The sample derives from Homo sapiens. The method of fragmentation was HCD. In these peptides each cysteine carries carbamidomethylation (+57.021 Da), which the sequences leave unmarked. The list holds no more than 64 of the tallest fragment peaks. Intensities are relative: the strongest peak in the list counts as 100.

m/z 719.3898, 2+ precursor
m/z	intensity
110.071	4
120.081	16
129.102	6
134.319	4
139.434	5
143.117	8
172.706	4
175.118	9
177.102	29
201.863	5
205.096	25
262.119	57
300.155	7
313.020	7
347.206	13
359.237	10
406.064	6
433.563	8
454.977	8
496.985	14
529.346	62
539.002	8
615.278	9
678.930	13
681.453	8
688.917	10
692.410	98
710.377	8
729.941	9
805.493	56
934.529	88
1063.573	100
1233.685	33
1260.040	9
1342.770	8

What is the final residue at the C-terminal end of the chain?
Arginine [R].

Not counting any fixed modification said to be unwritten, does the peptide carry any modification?
None to report.

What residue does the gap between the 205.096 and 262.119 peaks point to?
Here the gap is 57.023, a match for glycine (G) with its residue mass of 57.021.

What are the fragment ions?
mz,ion
175.118,y1 +R
359.237,y3 +AL
529.346,y5 +GL
692.410,y6 +Y
805.493,y7 +L
934.529,y8 +E
1063.573,y9 +E
1233.685,y11 +GL
205.096,b2 +GF
262.119,b3 +G
615.278,b6-H2O
177.102,a2
710.377,precursor-H2O(2+)
300.155,int(GLE)
120.081,Imm-F

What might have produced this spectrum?
GFGLEELYGLALR [0.99]